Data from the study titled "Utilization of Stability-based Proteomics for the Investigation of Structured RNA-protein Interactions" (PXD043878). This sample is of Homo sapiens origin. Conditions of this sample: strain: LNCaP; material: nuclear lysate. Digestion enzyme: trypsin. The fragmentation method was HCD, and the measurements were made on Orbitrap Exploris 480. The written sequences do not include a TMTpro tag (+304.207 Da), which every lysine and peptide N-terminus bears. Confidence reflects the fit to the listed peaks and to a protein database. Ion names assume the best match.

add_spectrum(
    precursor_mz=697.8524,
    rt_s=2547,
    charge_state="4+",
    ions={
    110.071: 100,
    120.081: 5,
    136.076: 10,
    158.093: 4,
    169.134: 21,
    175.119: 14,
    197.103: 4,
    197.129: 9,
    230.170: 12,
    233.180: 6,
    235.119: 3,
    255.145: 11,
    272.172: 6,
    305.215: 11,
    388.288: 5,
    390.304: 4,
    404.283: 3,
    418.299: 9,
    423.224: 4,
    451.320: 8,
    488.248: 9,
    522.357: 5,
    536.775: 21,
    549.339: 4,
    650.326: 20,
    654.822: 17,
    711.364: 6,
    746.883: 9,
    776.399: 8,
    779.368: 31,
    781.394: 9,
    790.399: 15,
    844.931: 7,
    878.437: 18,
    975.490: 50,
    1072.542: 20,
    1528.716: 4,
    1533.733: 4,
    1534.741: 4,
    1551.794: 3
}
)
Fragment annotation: 175.119: y1, 272.172: y2, 650.326: y6, 779.368: y7, 878.437: y8, 975.490: y9, 488.248: y9++, 1072.542: y10, 536.775: y10++, 418.299: b1, 549.339: b2, 654.822: b8++, 711.364: b9++, 746.883: b10++, 790.399: b11++, 158.093: y1-NH3, 255.145: y2-NH3, 781.394: b11-H2O++, 390.304: a1, 169.134: internal PV-CO, 197.129: internal PV, 235.119: internal HP, 423.224: internal PPVE, 110.071: imm(H), 136.076: imm(Y), 305.215: intact tag
Top candidate: LMENMRNDIASHPPVEGSYAPR, near certain
Modified residues: only the fixed ones | Error: +1.7 ppm | Bond coverage: 13 of 21 | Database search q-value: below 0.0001 | Protein: Staphylococcal nuclease domain-containing protein 1 (SND1, Q7KZF4) | Residues: 710-731 | Species: Homo sapiens